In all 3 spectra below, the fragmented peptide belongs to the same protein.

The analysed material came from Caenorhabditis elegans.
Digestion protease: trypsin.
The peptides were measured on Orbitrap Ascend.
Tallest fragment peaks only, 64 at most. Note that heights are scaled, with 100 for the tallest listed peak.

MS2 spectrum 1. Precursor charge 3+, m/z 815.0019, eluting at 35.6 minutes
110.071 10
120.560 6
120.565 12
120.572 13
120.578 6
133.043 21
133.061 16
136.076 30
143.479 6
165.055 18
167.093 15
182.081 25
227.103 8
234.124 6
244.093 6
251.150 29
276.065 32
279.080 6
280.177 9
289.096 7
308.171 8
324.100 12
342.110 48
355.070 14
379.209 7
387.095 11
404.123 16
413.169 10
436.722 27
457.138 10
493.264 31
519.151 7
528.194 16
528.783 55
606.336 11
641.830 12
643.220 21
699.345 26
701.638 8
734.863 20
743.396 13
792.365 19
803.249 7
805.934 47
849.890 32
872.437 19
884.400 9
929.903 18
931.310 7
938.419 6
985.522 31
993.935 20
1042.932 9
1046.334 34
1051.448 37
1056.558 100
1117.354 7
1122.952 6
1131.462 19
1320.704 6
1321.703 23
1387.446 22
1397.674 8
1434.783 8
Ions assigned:
182.081 y1
342.110 y2
457.138 y3
1387.446 y11
251.150 b2
379.209 b3
606.336 b5
743.396 b6
872.437 b7
436.722 b7++
985.522 b8
493.264 b8++
1056.558 b9
528.783 b9++
641.830 b11++
1397.674 b12
699.345 b12++
734.863 b13++
849.890 b15++
929.903 b16++
993.935 b17++
1051.448 b18++
1131.462 b19++
324.100 y2-H2O
1042.932 b18-NH3++
1122.952 b19-NH3++
227.103 int(PE)
244.093 int(QD)
276.065 int(DC[Carbamidomethyl])
289.096 int(C[Carbamidomethyl]Q)
404.123 int(DC[Carbamidomethyl]Q)
413.169 int(APED)
519.151 int(DDC[Carbamidomethyl]Q)
528.194 int(PEDAD)
643.220 int(PEDADD)
110.071 Imm-H
133.043 Imm-C(cam)
136.076 Imm-Y
Top candidate: LHQNLHELAPEDADDC[Carbamidomethyl]QDC[Carbamidomethyl]Y (99%)

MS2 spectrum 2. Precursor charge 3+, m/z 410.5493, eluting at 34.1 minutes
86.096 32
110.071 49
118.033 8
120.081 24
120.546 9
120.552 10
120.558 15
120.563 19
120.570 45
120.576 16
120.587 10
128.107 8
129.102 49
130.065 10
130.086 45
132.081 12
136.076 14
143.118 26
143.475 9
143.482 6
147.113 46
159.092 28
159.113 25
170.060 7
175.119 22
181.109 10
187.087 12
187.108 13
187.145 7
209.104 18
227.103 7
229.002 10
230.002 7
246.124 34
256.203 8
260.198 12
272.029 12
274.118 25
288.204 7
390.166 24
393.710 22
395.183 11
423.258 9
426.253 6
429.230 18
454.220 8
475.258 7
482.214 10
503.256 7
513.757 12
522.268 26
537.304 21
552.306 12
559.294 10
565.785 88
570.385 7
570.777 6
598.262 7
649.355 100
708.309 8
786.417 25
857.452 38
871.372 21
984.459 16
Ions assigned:
147.113 y1
260.198 y2
423.258 y3
552.306 y4
649.355 y5
786.417 y6
393.710 y6++
857.452 y7
429.230 y7++
522.268 y8++
565.785 y9++
187.108 b2
129.102 y1-H2O
130.086 y1-NH3
513.757 y8-NH3++
395.183 b7-H2O++
159.113 a2
181.109 int(AH-CO)
209.104 int(AH)
227.103 int(PE)
246.124 int(SW-CO)
274.118 int(SW)
390.166 int(PEY)
482.214 int(SWAH)
86.096 Imm-L/I
110.071 Imm-H
136.076 Imm-Y
159.092 Imm-W
Top candidate: VSWAHPEYIK (99%)

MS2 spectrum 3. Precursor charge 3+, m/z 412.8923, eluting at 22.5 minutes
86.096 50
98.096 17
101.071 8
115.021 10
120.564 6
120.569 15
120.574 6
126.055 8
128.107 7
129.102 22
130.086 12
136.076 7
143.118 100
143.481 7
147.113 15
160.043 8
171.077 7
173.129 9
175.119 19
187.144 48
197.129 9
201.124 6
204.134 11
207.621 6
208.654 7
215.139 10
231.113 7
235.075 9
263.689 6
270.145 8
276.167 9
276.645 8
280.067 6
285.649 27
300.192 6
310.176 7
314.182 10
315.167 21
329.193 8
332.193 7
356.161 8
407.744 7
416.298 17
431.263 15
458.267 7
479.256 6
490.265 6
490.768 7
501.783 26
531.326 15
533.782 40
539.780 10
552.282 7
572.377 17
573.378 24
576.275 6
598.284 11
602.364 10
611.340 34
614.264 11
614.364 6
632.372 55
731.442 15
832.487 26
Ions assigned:
147.113 y1
416.298 y3
208.654 y3++
531.326 y4
632.372 y5
731.442 y6
832.487 y7
490.265 y8++
533.782 y9++
129.102 y1-H2O
130.086 y1-NH3
614.364 y5-H2O
407.744 y7-H2O++
458.267 y8-CH4SO++
501.783 y9-CH4SO++
143.118 a1
86.096 Imm-L/I
490.768 y8++ M+1
Top candidate: [Carbamidomethyl]-ISM[Oxidation]TVTDRIK (85%)

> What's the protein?
Zinc finger protein sdc-3 (sdc-3, P34706).